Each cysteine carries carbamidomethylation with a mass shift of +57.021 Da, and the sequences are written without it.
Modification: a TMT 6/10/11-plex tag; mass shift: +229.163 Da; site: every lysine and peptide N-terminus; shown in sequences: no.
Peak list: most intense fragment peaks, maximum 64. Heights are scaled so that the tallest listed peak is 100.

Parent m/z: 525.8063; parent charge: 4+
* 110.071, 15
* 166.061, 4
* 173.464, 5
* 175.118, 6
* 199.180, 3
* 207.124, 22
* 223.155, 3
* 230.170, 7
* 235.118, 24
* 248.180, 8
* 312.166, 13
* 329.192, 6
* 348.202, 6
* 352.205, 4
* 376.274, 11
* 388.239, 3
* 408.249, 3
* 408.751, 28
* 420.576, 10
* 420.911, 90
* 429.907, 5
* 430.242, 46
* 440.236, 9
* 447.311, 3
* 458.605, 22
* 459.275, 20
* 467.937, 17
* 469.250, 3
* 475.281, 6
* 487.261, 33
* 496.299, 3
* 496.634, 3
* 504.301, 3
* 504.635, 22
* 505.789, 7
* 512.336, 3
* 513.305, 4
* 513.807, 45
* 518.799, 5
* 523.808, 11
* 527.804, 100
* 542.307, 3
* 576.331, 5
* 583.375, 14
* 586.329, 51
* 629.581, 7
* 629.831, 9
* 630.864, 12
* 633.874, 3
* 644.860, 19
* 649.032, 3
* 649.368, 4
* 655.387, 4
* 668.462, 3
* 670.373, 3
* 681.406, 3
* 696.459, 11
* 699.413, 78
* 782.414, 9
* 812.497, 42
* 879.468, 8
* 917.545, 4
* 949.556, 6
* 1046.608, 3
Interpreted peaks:
175.12 → y1 +R
329.19 → y3 +PG
430.24 → y4 +T
487.26 → y5 +G
586.33 → y6 +V
699.41 → y7 +I
812.50 → y8 +I
949.56 → y9 +H
475.28 → y9^2
1046.61 → y10 +P
523.81 → y10^2
408.75 → b3^2 +NKD
917.55 → b4 +T
459.28 → b4^2
527.80 → b5^2 +H
352.21 → b5^3
576.33 → b6^2 +P
644.86 → b7^2 +H
467.94 → b8^3 +I
312.17 → y3-17
469.25 → y5-18
681.41 → y7-18
518.80 → b5-18^2
207.12 → HP-28 internal
235.12 → HP internal
348.20 → PHI internal
110.07 → imm H
230.17 → cleaved tag
What it could be:
1. NKDTHPHIIVGTPGR 0.99
Modified residues: only the fixed ones; Chemical formula: C87[13C]8H156N26[15N]2O25; Explained intensity: 62%; Bond coverage: 11 of 14; Species: Chaetomium thermophilum; Precursor neutral mass: 2099.196 Da; Order not shown by the fragments: N1-D3, P13-G14

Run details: Derived from Thermochaetoides thermophila. Experimental condition: strain: CGMCC 3.17990; material: mycelium; medium: CCM medium; time: 3 days growth; temperature: 30, 50 and 55 °C mixed in one TMT set; fraction: 16. Proteolysis was carried out with trypsin. Note that the data were acquired on Q Exactive Plus with HCD fragmentation.